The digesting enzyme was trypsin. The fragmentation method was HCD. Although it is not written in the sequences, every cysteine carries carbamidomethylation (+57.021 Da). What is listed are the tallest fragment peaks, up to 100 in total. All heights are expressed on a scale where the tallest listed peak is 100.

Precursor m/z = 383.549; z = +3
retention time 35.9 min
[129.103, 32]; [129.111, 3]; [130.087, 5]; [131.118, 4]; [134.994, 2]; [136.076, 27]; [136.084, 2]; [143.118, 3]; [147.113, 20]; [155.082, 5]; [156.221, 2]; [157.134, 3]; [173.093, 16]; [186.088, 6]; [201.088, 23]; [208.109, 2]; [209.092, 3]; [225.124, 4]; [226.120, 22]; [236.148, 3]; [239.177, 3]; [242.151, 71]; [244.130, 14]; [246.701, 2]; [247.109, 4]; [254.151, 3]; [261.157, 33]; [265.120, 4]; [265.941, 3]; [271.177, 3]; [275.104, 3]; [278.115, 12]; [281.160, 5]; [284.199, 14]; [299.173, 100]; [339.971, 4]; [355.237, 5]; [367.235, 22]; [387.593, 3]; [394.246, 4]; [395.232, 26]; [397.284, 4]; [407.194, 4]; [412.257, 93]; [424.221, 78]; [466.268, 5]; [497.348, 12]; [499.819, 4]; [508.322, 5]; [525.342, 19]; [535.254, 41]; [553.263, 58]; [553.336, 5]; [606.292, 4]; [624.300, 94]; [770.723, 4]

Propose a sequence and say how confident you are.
{"IQGIIAEYNK": "very high, 99%"}

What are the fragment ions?
  129.103 y1-H2O
  130.087 y1-NH3
  136.076 immonium Y
  147.113 y1
  173.093 AE-CO internal
  186.088 QG internal
  201.088 AE internal
  225.124 b2-NH3
  242.151 b2
  244.130 y2-NH3
  261.157 y2
  271.177 a3
  278.115 YN internal
  281.160 b3-H2O
  284.199 GII internal
  299.173 b3
  355.237 GIIA internal
  394.246 b4-H2O
  395.232 b4-NH3
  407.194 y3-NH3
  412.257 b4
  424.221 y3
  497.348 a5
  525.342 b5
  535.254 y4-H2O
  553.263 y4
  606.292 y5-H2O
  624.300 y5